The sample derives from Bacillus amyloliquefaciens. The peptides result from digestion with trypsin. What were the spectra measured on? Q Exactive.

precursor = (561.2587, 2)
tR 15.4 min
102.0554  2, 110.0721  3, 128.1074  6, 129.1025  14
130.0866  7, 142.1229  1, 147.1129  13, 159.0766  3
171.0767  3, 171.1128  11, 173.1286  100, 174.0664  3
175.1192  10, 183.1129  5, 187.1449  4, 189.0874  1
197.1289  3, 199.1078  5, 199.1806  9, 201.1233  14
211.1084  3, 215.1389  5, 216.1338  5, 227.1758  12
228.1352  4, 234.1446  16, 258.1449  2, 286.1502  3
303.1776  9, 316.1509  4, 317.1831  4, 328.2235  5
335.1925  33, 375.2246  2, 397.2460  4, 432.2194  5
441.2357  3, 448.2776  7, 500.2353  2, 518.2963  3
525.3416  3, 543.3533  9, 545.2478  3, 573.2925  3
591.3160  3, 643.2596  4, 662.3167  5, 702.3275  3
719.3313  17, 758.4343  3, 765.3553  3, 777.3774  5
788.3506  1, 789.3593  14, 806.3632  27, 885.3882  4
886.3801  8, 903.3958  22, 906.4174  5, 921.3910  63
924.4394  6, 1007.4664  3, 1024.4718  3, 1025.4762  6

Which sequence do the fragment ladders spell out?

Given a precursor m/z of 561.2587 and a charge of 2+, the neutral mass equals 1120.503 Da.

Reading the y ions from the C-terminus, with water plus a proton (19.018) as the start:
y1 175.1192: +156.1014 = R
y2 303.1776: +128.0584 = Q
y3 432.2194: +129.0418 = E
y5 662.3167: +230.0973 = a gap (could be E + T, or M + V, in either order)
y6 719.3313: +57.0146 = G
y7 806.3632: +87.0319 = S
y8 921.3910: +115.0278 = D
From the end of the y ladder to the whole peptide (MH+): 200.12 = a gap (could be L/I + S, or T + V, in either order)

b series | from N-terminus | start H+ (1.007):
b2 201.1233: +200.1160 = a gap (could be L/I + S, or T + V, in either order)
b3 316.1509: +115.0276 = D

Combined: [200.1160 Da]DSG[230.0973 Da]EQR. These steps give only the mass of each gap.

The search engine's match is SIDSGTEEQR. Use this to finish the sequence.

200.1160 Da is SI, whose residues add up to 200.116.
230.0973 Da is TE, whose residues add up to 230.090.
Whole peptide: calculated 1120.500 Da, measured 1120.503.

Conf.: confident
Ions assigned: 102.06 imm E, 159.08 internal GT, 173.13 a2, 175.12 y1, 183.11 b2-H2O, 201.12 b2, 286.15 y2-NH3, 303.18 y2, 316.15 b3, 432.22 y3, 662.32 y5, 719.33 y6, 788.35 y7-H2O, 806.36 y7, 921.39 y8